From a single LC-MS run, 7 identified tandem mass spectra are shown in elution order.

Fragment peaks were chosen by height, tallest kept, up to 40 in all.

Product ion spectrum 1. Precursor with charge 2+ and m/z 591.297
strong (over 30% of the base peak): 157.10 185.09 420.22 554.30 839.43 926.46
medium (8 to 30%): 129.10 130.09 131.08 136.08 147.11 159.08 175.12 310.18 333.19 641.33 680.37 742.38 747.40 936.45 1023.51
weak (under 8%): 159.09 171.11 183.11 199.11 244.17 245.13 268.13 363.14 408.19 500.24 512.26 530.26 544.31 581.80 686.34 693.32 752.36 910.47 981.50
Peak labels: 147.11 y(1), 310.18 y(2), 554.30 y(4), 641.33 y(5), 742.38 y(6), 839.43 y(7), 420.22 y(7)++, 926.46 y(8), 1023.51 y(9), 512.26 y(9)++, 159.08 b(2), 129.10 y(1)-H2O, 130.09 y(1)-NH3, 131.08 a(2), 157.10 int PS-CO, 171.11 int PT-CO, 185.09 int PS, 199.11 int PT, 245.13 int PF, 408.19 int PFY, 530.26 int PTSPF, 693.32 int PTSPFY, 136.08 imm. Y
Possible sequences:
1. SAPSPTSPFYK: 0.99

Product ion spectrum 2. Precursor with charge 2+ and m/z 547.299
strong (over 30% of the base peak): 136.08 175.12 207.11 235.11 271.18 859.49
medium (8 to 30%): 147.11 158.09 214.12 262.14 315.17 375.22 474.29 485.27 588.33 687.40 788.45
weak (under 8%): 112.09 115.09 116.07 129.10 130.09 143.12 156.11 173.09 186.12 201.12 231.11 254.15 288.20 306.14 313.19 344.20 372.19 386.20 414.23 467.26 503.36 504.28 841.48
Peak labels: 147.11 y(1), 262.14 y(2), 375.22 y(3), 474.29 y(4), 588.33 y(5), 687.40 y(6), 788.45 y(7), 859.49 y(8), 235.11 b(2), 306.14 b(3), 129.10 y(1)-H2O, 130.09 y(1)-NH3, 841.48 y(8)-H2O, 207.11 a(2), 173.09 int AT, 186.12 int VN-CO, 201.12 int TV, 214.12 int VN, 313.19 int VNV, 315.17 int TVN, 386.20 int ATVN, 414.23 int TVNV, 136.08 imm. Y
Possible sequences:
1. AYATVNVLDK: 0.99

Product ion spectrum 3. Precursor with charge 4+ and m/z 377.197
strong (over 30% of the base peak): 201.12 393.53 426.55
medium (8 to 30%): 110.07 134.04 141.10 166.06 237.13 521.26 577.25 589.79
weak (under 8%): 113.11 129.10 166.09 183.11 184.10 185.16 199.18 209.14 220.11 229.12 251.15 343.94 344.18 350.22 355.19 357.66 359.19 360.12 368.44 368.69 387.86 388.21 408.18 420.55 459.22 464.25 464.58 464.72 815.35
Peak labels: 134.04 y(1), 577.25 y(5), 357.66 y(6)++, 815.35 y(7), 408.18 y(7)++, 464.72 y(8)++, 521.26 y(9)++, 589.79 y(10)++, 393.53 y(10)+++, 426.55 y(11)+++, 464.25 y(12)+++, 229.12 b(2), 201.12 a(2), 209.14 int VH-CO, 237.13 int VH, 251.15 int HI, 350.22 int LVH, 110.07 imm. H, 464.58 y(12)+++ M+1
Possible sequences:
1. N[+0.9840]LVHIITHGEEKD: 0.99

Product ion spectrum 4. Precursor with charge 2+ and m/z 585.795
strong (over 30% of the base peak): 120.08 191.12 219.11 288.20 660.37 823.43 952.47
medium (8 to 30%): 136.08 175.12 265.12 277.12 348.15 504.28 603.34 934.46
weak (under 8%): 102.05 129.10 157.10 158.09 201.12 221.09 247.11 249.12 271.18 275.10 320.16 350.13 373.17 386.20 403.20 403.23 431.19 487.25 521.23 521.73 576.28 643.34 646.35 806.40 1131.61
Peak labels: 175.12 y(1), 288.20 y(2), 403.23 y(3), 504.28 y(4), 603.34 y(5), 660.37 y(6), 823.43 y(7), 952.47 y(8), 219.11 b(2), 348.15 b(3), 158.09 y(1)-NH3, 271.18 y(2)-NH3, 386.20 y(3)-NH3, 487.25 y(4)-NH3, 643.34 y(6)-NH3, 806.40 y(7)-NH3, 934.46 y(8)-H2O, 191.12 a(2), 320.16 a(3), 129.10 int GV-CO, 157.10 int GV, 201.12 int VT, 221.09 int YG, 249.12 int FQ[+0.9840]-CO, 277.12 int FQ[+0.9840], 350.13 int Q[+0.9840]YG, 373.17 int GVTD, 120.08 imm. F, 136.08 imm. Y
Possible sequences:
1. AFQ[+0.9840]YGVTDLR: 0.99

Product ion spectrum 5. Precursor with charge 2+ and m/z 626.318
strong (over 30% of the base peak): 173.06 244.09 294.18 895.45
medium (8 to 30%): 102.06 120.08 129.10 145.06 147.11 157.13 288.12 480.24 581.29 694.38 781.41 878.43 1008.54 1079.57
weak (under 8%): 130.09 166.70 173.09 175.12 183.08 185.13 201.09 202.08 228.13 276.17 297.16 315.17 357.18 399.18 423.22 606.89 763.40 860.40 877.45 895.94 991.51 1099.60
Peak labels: 147.11 y(1), 294.18 y(2), 423.22 y(3), 480.24 y(4), 581.29 y(5), 694.38 y(6), 781.41 y(7), 895.45 y(8), 1008.54 y(9), 1079.57 y(10), 173.06 b(1), 244.09 b(2), 357.18 b(3), 129.10 y(1)-H2O, 130.09 y(1)-NH3, 276.17 y(2)-H2O, 763.40 y(7)-H2O, 878.43 y(8)-NH3, 991.51 y(9)-NH3, 145.06 a(1), 157.13 int AL-CO, 185.13 int AL, 202.08 int NS, 228.13 int LN, 288.12 int TGE, 297.16 int LNS-H2O, 315.17 int LNS, 102.06 imm. E, 120.08 imm. F
Possible sequences:
1. [+43.0058]-EALNSLTGEFK: 0.99

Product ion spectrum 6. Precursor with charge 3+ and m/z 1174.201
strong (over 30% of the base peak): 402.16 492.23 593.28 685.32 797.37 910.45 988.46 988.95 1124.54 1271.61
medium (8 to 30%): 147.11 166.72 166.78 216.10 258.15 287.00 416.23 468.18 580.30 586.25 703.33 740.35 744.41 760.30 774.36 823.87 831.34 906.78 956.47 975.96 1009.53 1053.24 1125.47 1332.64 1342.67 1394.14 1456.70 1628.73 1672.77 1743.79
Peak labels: 147.11 y(1), 492.23 y(4), 593.28 y(5), 740.35 y(6), 797.37 y(7), 910.45 y(8), 1009.53 y(9), 1124.54 y(10), 1271.61 y(11), 1342.67 y(12), 1456.70 y(13), 1672.77 y(15), 216.10 b(2), 402.16 b(4), 703.33 b(7), 774.36 b(8), 258.15 y(2)-H2O, 586.25 b(6)-H2O, 685.32 b(7)-H2O, 956.47 b(10)-H2O, 1628.73 b(16)-H2O
Possible sequences:
1. SQGETTVASIDDAEELMATDNAFDVLGFTSEEK: 0.99

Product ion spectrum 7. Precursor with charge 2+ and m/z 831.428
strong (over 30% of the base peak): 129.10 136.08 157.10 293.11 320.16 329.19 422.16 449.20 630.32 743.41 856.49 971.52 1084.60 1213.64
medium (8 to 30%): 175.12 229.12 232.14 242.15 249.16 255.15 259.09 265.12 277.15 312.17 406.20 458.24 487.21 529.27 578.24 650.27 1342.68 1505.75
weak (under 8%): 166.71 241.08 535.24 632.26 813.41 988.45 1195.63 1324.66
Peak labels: 175.12 y(1), 329.19 y(3), 458.24 y(4), 529.27 y(5), 630.32 y(6), 743.41 y(7), 856.49 y(8), 971.52 y(9), 1084.60 y(10), 1213.64 y(11), 1342.68 y(12), 1505.75 y(13), 157.10 b(1), 320.16 b(2), 449.20 b(3), 578.24 b(4), 255.15 y(2)-NH3, 312.17 y(3)-NH3, 1195.63 y(11)-H2O, 1324.66 y(12)-H2O, 129.10 a(1), 229.12 int ID, 241.08 int EE-H2O, 259.09 int EE, 265.12 int YE-CO, 293.11 int YE, 422.16 int YEE, 487.21 int EEID, 535.24 int YEEI, 136.08 imm. Y
Possible sequences:
1. [+43.0058]-IYEEIDILTAEGPR: 0.99

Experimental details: Species: Homo sapiens. Sample details: clinical group: histologically normal; time: adult; material: heart; extract: basic reversed-phase peptide fractionation; method: basic reversed-phase fractionation, LTQ Orbitrap Velos; fraction: 03. Fragmentation used: HCD.